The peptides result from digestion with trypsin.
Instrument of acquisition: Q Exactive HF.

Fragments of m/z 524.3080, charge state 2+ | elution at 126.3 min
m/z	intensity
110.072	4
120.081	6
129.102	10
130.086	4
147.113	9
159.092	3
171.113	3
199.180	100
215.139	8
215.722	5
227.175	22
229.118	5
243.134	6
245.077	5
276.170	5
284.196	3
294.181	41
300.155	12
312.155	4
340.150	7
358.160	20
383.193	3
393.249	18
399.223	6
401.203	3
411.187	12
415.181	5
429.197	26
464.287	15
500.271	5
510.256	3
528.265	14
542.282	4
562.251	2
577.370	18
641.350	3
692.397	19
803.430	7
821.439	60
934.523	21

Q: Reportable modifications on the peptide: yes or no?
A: No modification to report.

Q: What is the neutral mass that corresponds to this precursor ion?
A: Applying (m/z − 1.00728) × 2 yields 1046.601 Da.

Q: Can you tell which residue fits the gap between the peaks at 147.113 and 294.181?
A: Here the gap is 147.068, a match for phenylalanine (F) with its residue mass of 147.068.

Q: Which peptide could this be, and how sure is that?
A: LLEDIAVFK (0.99)

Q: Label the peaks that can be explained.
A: 147.113 is y1, 294.181 is y2, 393.249 is y3, 464.287 is y4, 577.370 is y5, 692.397 is y6, 821.439 is y7, 934.523 is y8, 227.175 is b2, 129.102 is y1-H2O, 130.086 is y1-NH3, 276.170 is y2-H2O, 803.430 is y7-H2O, 199.180 is a2, 171.113 is internal AV, 215.139 is internal LE-CO, 229.118 is internal DI, 243.134 is internal LE, 245.077 is internal ED, 284.196 is internal IAV, 300.155 is internal DIA, 340.150 is internal LED-H2O, 358.160 is internal LED, 399.223 is internal DIAV, 429.197 is internal EDIA, 120.081 is Imm-F